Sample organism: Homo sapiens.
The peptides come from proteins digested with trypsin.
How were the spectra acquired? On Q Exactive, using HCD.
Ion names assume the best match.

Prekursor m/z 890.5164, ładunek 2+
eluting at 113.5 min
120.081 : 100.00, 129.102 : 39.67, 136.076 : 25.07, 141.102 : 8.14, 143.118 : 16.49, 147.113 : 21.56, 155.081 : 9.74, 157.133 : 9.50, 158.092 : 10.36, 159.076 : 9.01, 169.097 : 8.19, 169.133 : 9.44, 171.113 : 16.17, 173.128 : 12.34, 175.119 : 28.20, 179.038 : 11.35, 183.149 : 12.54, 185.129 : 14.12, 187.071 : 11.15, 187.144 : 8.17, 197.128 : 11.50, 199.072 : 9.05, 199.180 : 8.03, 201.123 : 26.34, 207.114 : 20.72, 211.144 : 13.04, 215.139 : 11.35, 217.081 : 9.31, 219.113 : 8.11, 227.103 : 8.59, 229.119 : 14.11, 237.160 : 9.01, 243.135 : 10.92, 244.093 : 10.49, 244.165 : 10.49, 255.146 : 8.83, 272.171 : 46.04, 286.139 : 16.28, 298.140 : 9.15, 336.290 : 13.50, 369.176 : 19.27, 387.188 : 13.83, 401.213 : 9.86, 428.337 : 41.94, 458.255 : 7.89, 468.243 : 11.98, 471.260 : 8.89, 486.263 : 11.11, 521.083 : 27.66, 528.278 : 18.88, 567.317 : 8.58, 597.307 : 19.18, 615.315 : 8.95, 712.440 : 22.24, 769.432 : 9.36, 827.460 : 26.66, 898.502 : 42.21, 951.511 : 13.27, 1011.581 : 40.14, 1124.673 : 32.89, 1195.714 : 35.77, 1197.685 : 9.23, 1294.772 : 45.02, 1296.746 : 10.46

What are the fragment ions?
y1 +R 175.119
y2 +P 272.171
y3 +Q(+0.98) 401.213
y6 +VVL 712.440
y7 +D 827.460
y8 +A 898.502
y9 +L 1011.581
y10 +L 1124.673
y11 +A 1195.714
y12 +V 1294.772
b2 +GL 171.113
b3 +D 286.139
b4 +T 387.188
b5 +V 486.263
y1-NH3 158.092
y2-NH3 255.146
b4-H2O 369.176
b5-H2O 468.243
b6-H2O 567.317
a2 143.118
a5 458.255
internal AL-CO 157.133
internal AD-CO 159.076
internal TV-CO 173.128
internal AL 185.129
internal AD 187.071
internal DT-H2O 199.072
internal TV 201.123
internal LQ(+0.98)-CO 215.139
internal DT 217.081
internal Q(+0.98)P 227.103
internal LD 229.119
internal LQ(+0.98) 243.135

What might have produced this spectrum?
  GLDTVVALLADVVLQ(+0.98)PR	0.99

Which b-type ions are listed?
b2, b3, b4 and b5.

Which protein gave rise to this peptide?
Mitochondrial-processing peptidase subunit alpha (PMPCA, Q10713), residues 159 to 175.

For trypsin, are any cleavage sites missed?
It has none.